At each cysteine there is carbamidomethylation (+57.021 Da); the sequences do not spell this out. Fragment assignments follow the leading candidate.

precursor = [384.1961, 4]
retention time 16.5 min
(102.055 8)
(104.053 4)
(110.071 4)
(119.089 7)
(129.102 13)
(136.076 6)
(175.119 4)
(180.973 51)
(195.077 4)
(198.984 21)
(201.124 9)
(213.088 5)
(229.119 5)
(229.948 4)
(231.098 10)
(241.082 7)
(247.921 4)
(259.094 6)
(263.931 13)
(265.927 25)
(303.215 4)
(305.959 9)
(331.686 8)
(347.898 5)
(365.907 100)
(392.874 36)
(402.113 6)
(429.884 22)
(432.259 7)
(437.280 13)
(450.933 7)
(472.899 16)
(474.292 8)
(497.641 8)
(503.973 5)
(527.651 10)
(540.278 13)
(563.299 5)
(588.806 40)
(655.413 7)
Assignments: [(102.055, "imm(E)"), (104.053, "imm(M)"), (175.119, "y1"), (201.124, "a2"), (229.119, "b2"), (303.215, "y2"), (331.686, "y5++"), (392.874, "y10+++"), (432.259, "y3"), (540.278, "y9++"), (563.299, "y4"), (588.806, "y10++")]
Proposed peptides: {"VEEPSSKDVMEKR": "firm, 99%"}
Precursor mass error: +3.1 ppm
Bond coverage: 8 of 12
Observed mass: 1532.755 Da
Stretches of unproven order: V1-E2, S5-D8

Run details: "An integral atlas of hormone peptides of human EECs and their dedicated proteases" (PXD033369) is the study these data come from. This sample is of Homo sapiens origin. Sample conditions: genotype: CPE knockout. Was there a digestion step? No, the peptides were measured without protease treatment. Tandem mass spectra were obtained on Orbitrap Exploris 480.